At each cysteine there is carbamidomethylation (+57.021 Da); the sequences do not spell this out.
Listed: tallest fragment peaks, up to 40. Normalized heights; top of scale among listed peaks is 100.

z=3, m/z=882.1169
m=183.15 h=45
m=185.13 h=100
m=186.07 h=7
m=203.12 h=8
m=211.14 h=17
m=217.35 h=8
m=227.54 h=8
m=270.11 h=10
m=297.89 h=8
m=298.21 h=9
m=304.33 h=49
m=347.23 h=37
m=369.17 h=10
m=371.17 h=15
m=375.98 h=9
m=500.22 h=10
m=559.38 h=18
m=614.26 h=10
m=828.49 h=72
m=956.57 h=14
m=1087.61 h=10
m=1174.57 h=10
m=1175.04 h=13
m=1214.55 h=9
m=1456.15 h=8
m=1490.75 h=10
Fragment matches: 185.13 (b2), 828.49 (y8), 183.15 (int. IP-28), 347.23 (y3), 559.38 (y5), 211.14 (int. IP), 371.17 (int. PLC), 956.57 (y9), 369.17 (int. PGDV), 270.11 (int. PGD), 1087.61 (y10), 500.22 (int. PLCE), 298.21 (b3)
First choice: ALIPLCENMLGCNAMKPGDVITVK
Confidence: good, 90%
Formula: C113H194N30O34S4; Monoisotopic mass: 2643.3257 Da; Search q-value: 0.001; Taxon: Anopheles gambiae; Residues whose order the peaks leave open: A1-L2, P4-A14, P17-D19, V20-I21, T22-K24

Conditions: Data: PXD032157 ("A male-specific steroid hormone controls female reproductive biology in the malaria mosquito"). Sample: Anopheles gambiae str. PEST. Experimental condition: material: female atrium (lower reproductive tract); treatment: mated to unlabelled male; time: 24 hours post-mating; extract: pellet (insoluble fraction). Proteolysis: trypsin. Run on Q Exactive HF, fragmented with HCD.